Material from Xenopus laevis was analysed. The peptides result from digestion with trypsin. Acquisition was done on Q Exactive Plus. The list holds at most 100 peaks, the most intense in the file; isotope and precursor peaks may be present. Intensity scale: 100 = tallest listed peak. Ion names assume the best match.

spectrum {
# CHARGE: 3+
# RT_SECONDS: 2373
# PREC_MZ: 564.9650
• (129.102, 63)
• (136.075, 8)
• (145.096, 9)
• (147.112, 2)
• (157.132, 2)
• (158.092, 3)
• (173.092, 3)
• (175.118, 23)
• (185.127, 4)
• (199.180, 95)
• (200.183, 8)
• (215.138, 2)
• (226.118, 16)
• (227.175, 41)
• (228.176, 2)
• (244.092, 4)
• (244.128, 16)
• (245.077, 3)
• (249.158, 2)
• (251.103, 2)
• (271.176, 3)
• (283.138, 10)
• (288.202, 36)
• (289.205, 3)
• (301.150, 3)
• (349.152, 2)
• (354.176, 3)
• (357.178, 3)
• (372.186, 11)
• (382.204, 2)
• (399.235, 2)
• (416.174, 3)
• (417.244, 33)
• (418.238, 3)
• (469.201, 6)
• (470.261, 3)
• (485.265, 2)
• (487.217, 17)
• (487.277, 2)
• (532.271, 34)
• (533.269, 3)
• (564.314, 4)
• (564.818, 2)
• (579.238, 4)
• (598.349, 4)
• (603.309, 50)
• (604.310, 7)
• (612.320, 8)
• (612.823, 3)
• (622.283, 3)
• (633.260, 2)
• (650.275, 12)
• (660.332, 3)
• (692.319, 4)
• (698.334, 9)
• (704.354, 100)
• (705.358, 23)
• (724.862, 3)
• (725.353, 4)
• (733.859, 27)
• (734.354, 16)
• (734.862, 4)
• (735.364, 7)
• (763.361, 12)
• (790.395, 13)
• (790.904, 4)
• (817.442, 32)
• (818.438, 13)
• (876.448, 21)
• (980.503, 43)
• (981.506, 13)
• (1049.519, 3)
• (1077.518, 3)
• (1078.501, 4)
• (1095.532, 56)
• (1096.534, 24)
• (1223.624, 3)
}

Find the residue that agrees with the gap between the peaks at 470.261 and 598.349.
The separation is 128.088, consistent with lysine (K) at residue mass 128.095.

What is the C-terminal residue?
Arginine (R).

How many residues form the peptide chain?
15 residues in total.

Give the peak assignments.
175.118 y_1 +R, 288.202 y_2 +L, 417.244 y_3 +E, 532.271 y_4 +D, 603.309 y_5 +A, 704.354 y_6 +T, 817.442 y_7 +I, 980.503 y_8 +Y, 1095.532 y_9 +N(+0.98), 1223.624 y_10 +K, 612.320 y_10 2+, 698.334 y_12 2+ +GD, 733.859 y_13 2+ +A, 790.395 y_14 2+ +L, 227.175 b_2 +IL, 470.261 b_5 +AGD, 598.349 b_6 +K, 876.448 b_8 +N(+0.98)Y, 158.092 y_1-NH3, 271.176 y_2-NH3, 399.235 y_3-H2O, 1077.518 y_9-H2O, 1078.501 y_9-NH3, 725.353 y_13-NH3 2+, 199.180 a_2, 145.096 TA-CO internal, 157.132 LA-CO internal, 173.092 TA internal, 185.127 LA internal, 215.138 IT internal, 244.092 AGD internal, 244.128 DK internal, 245.077 DE internal, 301.150 GDK internal, 357.178 LAGD internal, 372.186 AGDK internal, 416.174 GDKN(+0.98) internal, 136.075 immonium Y, 200.183 a_2 isotope, 228.176 b_2 isotope, 289.205 y_2 isotope, 604.310 y_5 isotope, 612.823 y_10 2+ isotope, 705.358 y_6 isotope, 734.354 y_13 2+ isotope, 734.862 y_13 2+ 2nd isotope, 790.904 y_14 2+ isotope, 818.438 y_7 isotope, 981.506 y_8 isotope, 1096.534 y_9 isotope

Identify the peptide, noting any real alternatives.
ILAGDKN(+0.98)YITADELR - secure

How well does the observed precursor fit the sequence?
By calculation the m/z is 564.9649, which means an error of +0.1 ppm.